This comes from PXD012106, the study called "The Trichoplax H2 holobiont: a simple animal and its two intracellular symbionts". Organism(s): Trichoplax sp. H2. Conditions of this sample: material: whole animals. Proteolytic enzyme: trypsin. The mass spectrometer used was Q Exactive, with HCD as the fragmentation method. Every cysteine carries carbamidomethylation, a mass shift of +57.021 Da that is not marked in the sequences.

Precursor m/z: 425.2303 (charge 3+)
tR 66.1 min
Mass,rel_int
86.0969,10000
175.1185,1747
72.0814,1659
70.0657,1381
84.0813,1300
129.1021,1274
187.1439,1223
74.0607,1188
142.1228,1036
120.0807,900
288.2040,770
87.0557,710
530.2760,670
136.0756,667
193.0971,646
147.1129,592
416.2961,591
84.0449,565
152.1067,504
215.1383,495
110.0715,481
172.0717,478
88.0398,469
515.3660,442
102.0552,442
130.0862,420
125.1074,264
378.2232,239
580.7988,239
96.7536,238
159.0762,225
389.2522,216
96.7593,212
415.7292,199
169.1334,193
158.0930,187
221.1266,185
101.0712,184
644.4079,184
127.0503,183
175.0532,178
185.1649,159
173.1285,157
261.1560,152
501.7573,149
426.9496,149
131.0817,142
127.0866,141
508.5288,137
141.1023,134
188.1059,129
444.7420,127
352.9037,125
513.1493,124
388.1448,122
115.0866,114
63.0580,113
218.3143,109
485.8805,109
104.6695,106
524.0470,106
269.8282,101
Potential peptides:
  LTGNDEEVKLR (80%)
  LTGNDEEVKIR (20%)
I/L variants: identical fragment masses.
Neutral mass: 1272.669 Da
Assigned peaks (first sequence): {"y1": 175.1185, "y2": 288.2040, "y3": 416.2961, "y4": 515.3660, "y5": 644.4079, "y7²⁺": 444.7420, "y8²⁺": 501.7573, "y9²⁺": 530.2760, "y10²⁺": 580.7988, "b2": 215.1383, "y1-NH3": 158.0930, "y6-H2O²⁺": 378.2232, "a2": 187.1439, "int(TG-CO)": 131.0817, "int(TG)": 159.0762, "int(GN)": 172.0717, "int(TGND)": 388.1448, "Imm-V": 72.0814, "Imm-T": 74.0607, "Imm-E-H2O": 84.0449, "Imm-K-NH3": 84.0813, "Imm-L/I": 86.0969, "Imm-N": 87.0557, "Imm-D": 88.0398, "Imm-E": 102.0552}